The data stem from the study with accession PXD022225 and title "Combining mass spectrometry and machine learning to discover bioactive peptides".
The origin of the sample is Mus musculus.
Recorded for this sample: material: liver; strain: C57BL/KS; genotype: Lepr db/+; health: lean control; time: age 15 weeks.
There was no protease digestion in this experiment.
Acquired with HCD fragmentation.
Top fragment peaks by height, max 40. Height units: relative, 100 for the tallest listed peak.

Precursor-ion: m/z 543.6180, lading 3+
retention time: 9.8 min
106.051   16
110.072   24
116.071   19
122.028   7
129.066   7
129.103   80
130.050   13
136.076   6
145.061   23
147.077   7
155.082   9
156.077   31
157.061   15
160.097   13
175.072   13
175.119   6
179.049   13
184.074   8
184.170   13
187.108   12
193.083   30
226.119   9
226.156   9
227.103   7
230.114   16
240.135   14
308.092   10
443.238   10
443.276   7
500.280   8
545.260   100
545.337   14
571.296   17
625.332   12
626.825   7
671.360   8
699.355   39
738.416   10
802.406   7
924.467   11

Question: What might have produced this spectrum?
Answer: RSQAQQPQKEAALSS
Match probability: 99%

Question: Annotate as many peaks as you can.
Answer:
  699.355 b6
  193.083 y2
  571.296 b5
  106.051 y1
  175.072 y2-H2O
  625.332 int(PQKEAA)
  924.467 b8
  443.238 b4
  671.360 a6
  626.825 b11++

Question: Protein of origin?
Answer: Protein LSM12 (Lsm12, Q9D0R8), residues 181 to 195.